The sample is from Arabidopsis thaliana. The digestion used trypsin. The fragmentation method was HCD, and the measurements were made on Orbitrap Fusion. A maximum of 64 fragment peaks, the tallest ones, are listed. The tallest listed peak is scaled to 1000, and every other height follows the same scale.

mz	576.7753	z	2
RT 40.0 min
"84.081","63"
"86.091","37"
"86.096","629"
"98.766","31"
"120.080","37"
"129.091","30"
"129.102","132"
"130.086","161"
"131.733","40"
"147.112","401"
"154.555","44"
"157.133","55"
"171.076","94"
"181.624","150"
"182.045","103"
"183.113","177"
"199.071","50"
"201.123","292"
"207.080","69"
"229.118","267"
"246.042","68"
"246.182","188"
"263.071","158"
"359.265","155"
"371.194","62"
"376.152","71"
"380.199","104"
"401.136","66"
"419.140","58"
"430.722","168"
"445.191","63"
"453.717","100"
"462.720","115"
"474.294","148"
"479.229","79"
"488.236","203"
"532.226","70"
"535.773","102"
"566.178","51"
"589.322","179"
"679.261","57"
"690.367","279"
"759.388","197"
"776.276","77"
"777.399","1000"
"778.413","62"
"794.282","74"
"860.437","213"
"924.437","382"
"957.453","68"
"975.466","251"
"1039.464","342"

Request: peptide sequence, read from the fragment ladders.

The precursor at m/z 576.7753, charge 2+, has a neutral mass of 1151.536 Da.

Reading the y ions from the C-terminus, with water plus a proton (19.018) as the start:
y1 147.112: +128.094 = K
y2 246.182: +99.070 = V
y3 359.265: +113.083 = L/I
y4 474.294: +115.029 = D
y5 589.322: +115.028 = D
y6 690.367: +101.045 = T
y7 777.399: +87.032 = S
y8 924.437: +147.038 = M(+15.99)
y9 1039.464: +115.027 = D
The whole peptide (MH+) lies 113.08 above the last y ion, matching L/I

Series: b; read from: N-terminus; start: a proton (1.007):
b2 229.118: +228.111 = maybe D + L/I, or E + V, or M + P; order not shown
b3 376.152: +147.034 = M(+15.99)
b ion 679.261: +303.109 = a gap that this step does not resolve
b ion 794.282: +115.021 = D
Gap between the last b ion and the whole peptide (MH+, less water): 340.25 = a gap that this step does not resolve

It matches LDM(+15.99)STDDLVK, which is 1151.538 Da by calculation. Telling L from I takes more than these masses.

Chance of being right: 0.99
Assignments:
m/z 147.112: y1+
m/z 246.182: y2+
m/z 359.265: y3+
m/z 474.294: y4+
m/z 589.322: y5+
m/z 690.367: y6+
m/z 777.399: y7+
m/z 924.437: y8+
m/z 462.720: y8++
m/z 1039.464: y9+
m/z 229.118: b2+
m/z 376.152: b3+
m/z 679.261: b6+
m/z 794.282: b7+
m/z 129.102: y1-H2O+
m/z 130.086: y1-NH3+
m/z 759.388: y7-H2O+
m/z 380.199: y7-H2O++
m/z 860.437: y8-CH4SO+
m/z 430.722: y8-CH4SO++
m/z 453.717: y8-H2O++
m/z 975.466: y9-CH4SO+
m/z 776.276: b7-H2O+
m/z 201.123: a2+
m/z 263.071: internal DM(+15.99)
m/z 419.140: internal STDD
m/z 445.191: internal TDDL
m/z 84.081: Imm-K-NH3
m/z 86.096: Imm-L/I